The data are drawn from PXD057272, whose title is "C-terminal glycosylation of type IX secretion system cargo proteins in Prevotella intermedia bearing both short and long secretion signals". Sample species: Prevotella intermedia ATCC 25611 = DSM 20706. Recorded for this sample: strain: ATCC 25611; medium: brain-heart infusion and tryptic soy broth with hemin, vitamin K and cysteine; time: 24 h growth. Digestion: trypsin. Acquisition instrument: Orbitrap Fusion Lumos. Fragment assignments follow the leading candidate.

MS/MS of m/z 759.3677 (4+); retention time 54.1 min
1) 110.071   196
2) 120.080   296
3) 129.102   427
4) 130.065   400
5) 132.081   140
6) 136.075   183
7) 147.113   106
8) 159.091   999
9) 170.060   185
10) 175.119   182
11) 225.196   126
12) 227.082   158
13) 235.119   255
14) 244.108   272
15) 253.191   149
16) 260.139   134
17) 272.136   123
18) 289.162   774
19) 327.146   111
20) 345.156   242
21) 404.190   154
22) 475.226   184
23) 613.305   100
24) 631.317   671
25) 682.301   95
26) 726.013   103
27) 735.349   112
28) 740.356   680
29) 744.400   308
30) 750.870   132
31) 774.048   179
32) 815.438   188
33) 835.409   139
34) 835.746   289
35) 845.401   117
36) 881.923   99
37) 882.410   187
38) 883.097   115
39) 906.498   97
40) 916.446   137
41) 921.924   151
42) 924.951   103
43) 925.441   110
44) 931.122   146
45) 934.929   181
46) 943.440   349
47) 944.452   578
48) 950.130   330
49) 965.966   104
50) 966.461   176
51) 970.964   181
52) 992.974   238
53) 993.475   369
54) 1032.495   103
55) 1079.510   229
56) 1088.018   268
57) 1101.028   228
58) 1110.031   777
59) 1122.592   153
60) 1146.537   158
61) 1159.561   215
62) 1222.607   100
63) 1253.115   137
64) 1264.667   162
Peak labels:
- 175.119: y1
- 289.162: y2
- 404.190: y3
- 475.226: y4
- 631.317: y6
- 744.400: y7
- 815.438: y8
- 943.440: y18(2+)
- 992.974: y19(2+)
- 1110.031: y21(2+)
- 740.356: y21(3+)
- 1159.561: y22(2+)
- 835.409: y24(3+)
- 931.122: y26(3+)
- 950.130: y27(3+)
- 244.108: b2
- 345.156: b3
- 272.136: y2-NH3
- 613.305: y6-H2O
- 934.929: y18-NH3(2+)
- 1101.028: y21-H2O(2+)
- 327.146: b3-H2O
- 235.119: internal-PH
- 110.071: immonium H
- 120.080: immonium F
- 159.091: immonium W
- 835.746: y24(3+) M+1
- 993.475: y19(2+) M+1
Candidate: WGTWSVVPHVGVSFANLTNEAIGVADNR and a calcium ion in place of two protons (+37.947 Da), position not fixed by the fragments, good